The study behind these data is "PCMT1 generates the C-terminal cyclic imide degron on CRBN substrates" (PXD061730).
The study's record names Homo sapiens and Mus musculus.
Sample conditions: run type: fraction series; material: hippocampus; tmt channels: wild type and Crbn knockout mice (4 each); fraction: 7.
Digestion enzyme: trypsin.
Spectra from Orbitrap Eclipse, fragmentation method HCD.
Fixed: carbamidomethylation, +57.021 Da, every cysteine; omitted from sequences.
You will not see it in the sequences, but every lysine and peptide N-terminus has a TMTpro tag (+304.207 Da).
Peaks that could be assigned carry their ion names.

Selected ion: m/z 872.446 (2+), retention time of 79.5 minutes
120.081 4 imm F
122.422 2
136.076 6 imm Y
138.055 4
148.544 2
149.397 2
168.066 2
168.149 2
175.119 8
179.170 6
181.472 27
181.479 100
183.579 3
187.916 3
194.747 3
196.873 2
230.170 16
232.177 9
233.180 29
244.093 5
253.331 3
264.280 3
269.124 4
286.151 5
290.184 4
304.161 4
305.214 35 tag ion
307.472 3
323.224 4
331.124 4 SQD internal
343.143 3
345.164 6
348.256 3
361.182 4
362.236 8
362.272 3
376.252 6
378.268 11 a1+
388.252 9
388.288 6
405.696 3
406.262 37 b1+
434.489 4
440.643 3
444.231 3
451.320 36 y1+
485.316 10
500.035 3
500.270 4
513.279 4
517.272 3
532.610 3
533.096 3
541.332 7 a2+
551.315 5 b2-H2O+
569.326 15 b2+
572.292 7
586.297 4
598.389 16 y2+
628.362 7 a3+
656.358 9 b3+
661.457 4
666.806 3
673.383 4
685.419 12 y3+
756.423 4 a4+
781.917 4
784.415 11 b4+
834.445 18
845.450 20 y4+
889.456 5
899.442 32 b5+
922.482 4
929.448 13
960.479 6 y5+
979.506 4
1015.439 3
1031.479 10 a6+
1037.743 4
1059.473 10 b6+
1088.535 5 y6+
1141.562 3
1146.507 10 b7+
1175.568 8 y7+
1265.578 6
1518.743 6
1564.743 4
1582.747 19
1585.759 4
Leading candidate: TYSQDCSFK (99%)
PTMs: only the fixed ones; Backbone bonds with an ion: 8 of 8; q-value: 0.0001